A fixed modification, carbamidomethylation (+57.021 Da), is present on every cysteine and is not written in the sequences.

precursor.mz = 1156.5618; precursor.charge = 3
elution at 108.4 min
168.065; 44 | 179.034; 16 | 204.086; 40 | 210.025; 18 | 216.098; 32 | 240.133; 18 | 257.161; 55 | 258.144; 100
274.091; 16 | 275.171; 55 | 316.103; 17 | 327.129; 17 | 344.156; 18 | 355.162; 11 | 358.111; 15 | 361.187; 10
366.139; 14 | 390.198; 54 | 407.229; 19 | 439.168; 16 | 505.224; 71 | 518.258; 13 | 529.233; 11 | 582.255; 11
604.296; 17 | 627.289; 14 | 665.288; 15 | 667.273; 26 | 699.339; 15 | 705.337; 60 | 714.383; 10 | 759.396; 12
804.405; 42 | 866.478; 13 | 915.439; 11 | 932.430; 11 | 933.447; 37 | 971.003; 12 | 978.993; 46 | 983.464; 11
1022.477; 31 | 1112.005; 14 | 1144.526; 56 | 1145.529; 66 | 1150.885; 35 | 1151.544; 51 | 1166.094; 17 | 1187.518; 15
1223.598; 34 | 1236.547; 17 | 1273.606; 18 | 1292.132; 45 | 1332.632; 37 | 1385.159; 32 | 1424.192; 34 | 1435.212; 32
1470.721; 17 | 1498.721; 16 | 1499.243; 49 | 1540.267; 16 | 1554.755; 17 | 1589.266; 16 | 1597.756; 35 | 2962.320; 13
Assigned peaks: {"y2 +QK": 275.171, "y3 +D": 390.198, "y4 +D": 505.224, "y5 +V": 604.296, "y6 +T": 705.337, "y7 +V": 804.405, "y8 +E": 933.447, "y13²⁺": 759.396, "y17²⁺": 978.993, "y20²⁺ +FNL": 1166.094, "y21²⁺ +D": 1223.598, "y22²⁺ +H": 1292.132, "y23²⁺ +W": 1385.159, "y26²⁺ +GAV": 1498.721, "b2 +TN": 216.098, "b3 +Q": 344.156, "b5 +QG": 529.233, "b7 +AV": 699.339, "b9 +WH": 1022.477, "b23²⁺": 1332.632, "y2-H2O": 257.161, "y2-NH3": 258.144, "y8-H2O": 915.439, "b3-NH3": 327.129, "b6-H2O": 582.255, "b25-NH3²⁺": 1424.192, "prec-NH3³⁺": 1150.885, "internal WHD": 439.168}
Possible sequences: {"TNQQGAVWHDFNLPNLDRDITVEVTVDDQK": 0.99}
Mods: none | Chemical formula: C150H231N43O52 | Precursor error: -3.4 ppm | Cleavages seen: 17 of 29 | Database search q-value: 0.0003 | Source protein: Complement C4 (LOC106573398, A0ABM3EVL7) | Position in protein: 412-441 | Order not shown by the fragments: T1-N2, A6-V7, F11-L13, P14-D17, R18-V22, Q29-K30

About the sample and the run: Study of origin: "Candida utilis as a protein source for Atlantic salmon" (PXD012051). Derived from Salmo salar. Recorded for this sample: material: blood plasma. Digestion was done with trypsin. Acquisition instrument: Q Exactive.